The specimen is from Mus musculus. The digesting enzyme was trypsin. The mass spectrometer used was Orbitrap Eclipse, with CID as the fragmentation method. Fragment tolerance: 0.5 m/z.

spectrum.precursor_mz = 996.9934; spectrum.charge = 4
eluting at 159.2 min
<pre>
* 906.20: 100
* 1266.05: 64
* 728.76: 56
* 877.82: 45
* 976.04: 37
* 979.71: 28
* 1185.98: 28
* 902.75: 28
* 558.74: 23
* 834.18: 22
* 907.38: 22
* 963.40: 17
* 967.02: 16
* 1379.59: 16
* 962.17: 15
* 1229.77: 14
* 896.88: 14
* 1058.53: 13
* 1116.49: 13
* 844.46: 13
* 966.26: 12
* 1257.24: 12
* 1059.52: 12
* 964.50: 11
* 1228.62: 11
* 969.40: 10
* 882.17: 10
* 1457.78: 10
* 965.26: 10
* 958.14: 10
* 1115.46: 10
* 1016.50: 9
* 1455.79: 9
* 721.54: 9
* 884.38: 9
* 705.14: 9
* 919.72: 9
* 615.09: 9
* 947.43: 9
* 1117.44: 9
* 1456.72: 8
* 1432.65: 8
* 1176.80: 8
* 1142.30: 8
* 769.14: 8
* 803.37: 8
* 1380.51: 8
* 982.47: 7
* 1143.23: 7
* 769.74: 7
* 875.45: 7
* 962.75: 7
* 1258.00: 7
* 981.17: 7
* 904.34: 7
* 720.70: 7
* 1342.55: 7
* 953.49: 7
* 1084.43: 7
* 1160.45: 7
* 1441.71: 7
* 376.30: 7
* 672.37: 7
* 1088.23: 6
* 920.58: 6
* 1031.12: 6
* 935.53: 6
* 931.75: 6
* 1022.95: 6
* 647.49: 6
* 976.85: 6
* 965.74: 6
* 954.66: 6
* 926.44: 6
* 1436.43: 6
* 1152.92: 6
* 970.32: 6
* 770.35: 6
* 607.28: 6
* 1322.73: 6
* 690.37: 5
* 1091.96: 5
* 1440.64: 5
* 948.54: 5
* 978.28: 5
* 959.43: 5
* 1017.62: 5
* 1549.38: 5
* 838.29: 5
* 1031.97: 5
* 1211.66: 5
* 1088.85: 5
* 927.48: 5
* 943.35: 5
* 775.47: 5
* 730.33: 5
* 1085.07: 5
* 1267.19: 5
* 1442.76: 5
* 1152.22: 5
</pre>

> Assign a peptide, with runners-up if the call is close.
[+229.1629]-VTEMLVNVLNIC[+57.0215]SDDELGSEEDGFDGATAAARK[+229.1629], confident, 99%

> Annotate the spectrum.
376.30 y1
615.09 b9++
672.37 b4-H2O
690.37 b4
705.14 y12++
728.76 b11++
803.37 b5
834.18 y14++
877.82 y15++
884.38 b6-H2O
902.75 b6
906.20 y16++
967.02 b15++
1016.50 b7
1017.62 b7 isotope
1088.23 b17++
1115.46 b8
1116.49 b18++
1185.98 y21++ or y31+++
1211.66 b9-NH3
1228.62 b9
1266.05 y22++
1379.59 y24++
1455.79 b11
1456.72 b11 isotope

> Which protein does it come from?
Protein phosphatase 3 catalytic subunit alpha (Ppp3ca, P63328), residues 361 to 393.

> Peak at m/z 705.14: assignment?
That's y12++ at m/z 705.14, in other words the last 12 residues (DGFDGATAAARK), charge 2+.

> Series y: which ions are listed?
y1, y12, y14, y15, y16, y22 and y24.

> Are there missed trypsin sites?
1 found, after R32.